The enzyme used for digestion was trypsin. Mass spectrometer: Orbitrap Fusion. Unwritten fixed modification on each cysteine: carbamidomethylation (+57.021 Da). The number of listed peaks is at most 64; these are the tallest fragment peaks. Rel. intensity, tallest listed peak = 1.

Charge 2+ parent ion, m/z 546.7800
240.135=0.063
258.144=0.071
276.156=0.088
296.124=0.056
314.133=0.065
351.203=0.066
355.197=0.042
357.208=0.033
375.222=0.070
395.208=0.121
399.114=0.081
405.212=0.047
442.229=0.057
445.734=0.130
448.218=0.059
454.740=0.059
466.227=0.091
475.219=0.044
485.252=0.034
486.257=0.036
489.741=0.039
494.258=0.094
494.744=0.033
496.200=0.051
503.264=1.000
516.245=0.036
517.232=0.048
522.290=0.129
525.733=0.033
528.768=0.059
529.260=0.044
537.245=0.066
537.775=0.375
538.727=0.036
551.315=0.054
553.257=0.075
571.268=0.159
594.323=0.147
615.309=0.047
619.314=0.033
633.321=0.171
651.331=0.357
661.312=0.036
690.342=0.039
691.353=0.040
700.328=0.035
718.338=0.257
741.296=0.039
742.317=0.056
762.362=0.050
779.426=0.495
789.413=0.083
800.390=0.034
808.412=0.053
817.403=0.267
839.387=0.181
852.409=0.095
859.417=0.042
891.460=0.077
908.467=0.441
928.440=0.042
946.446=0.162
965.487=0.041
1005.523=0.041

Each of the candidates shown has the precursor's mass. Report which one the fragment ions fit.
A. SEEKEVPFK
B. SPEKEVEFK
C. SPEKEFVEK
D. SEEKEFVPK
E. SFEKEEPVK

Chosen: C (SPEKEFVEK). The counts of b and y ions that match are 3 for A, 11 for B, 15 for C, 3 for D and 3 for E.

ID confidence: 0.99
Marked peaks: 258.144 [y2-H2O], 276.156 [y2], 296.124 [b3-H2O], 314.133 [b3], 355.197 [PEK internal], 357.208 [y3-H2O], 375.222 [y3], 405.212 [KEF internal], 442.229 [b4], 445.734 [y7-H2O++], 454.740 [y7++], 494.258 [y8-H2O++], 503.264 [y8++], 522.290 [y4], 537.775 [precursor-H2O++], 553.257 [b5-H2O], 571.268 [b5], 633.321 [y5-H2O], 651.331 [y5], 700.328 [b6-H2O], 718.338 [b6], 779.426 [y6], 789.413 [a7], 817.403 [b7], 908.467 [y7], 928.440 [b8-H2O], 946.446 [b8], 1005.523 [y8]
Likely also present: KLADDFKEK, 2+, precursor 547.30. Ions: 551.315 [y4], 690.342 [b6], 852.409 [y7], 965.487 [y8]